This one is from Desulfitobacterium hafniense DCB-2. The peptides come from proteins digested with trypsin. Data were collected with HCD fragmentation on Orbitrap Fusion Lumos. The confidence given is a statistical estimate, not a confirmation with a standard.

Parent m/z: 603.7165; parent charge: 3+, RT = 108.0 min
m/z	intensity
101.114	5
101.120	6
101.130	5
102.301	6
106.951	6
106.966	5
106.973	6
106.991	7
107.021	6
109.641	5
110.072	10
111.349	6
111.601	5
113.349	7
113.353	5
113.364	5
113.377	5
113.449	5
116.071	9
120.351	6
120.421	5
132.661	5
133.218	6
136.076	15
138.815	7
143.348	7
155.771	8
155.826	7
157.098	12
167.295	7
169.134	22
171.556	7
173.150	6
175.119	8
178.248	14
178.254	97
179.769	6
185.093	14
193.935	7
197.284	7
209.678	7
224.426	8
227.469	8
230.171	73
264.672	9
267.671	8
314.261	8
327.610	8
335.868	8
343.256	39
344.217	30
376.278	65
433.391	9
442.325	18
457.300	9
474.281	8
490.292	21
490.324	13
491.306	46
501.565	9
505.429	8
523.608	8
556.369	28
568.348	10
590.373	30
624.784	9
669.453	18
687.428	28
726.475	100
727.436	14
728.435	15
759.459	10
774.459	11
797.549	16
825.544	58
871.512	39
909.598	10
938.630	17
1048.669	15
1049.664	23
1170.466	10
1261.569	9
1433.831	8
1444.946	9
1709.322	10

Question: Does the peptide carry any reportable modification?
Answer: Yes, modified as follows: a TMT 6/10/11-plex tag on the N-terminus and a TMT 6/10/11-plex tag on K14.

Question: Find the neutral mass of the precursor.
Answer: 1808.128 Da, the result of (m/z minus 1.00728) times 3.

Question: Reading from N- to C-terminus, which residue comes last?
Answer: Residue: lysine (K).

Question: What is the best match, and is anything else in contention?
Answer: [TMT6plex]-IVGGLGVIPSPVDK[TMT6plex] (0.99)

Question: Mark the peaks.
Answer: [(726.48, "b6"), (230.17, "intact tag"), (376.28, "y1"), (825.54, "b7"), (491.31, "y2"), (343.26, "b1"), (871.51, "y6"), (590.37, "y3"), (344.22, "y4^2+"), (556.37, "b4"), (687.43, "y4"), (669.45, "b5"), (442.33, "b2"), (938.63, "b8"), (797.55, "a7"), (185.09, "internal-PS"), (157.10, "internal-VG"), (774.46, "y5"), (474.28, "y2-17")]

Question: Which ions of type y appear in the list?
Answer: y1, y2, y3, y4, y5 and y6.

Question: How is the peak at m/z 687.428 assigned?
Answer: m/z 687.428 corresponds to y4, i.e. the last 4 residues (PVDK), charge 1+.

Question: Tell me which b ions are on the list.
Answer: b1, b2, b4, b5, b6, b7 and b8.

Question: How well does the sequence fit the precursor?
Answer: Compared with the calculated m/z (603.7132), the error amounts to +5.5 ppm.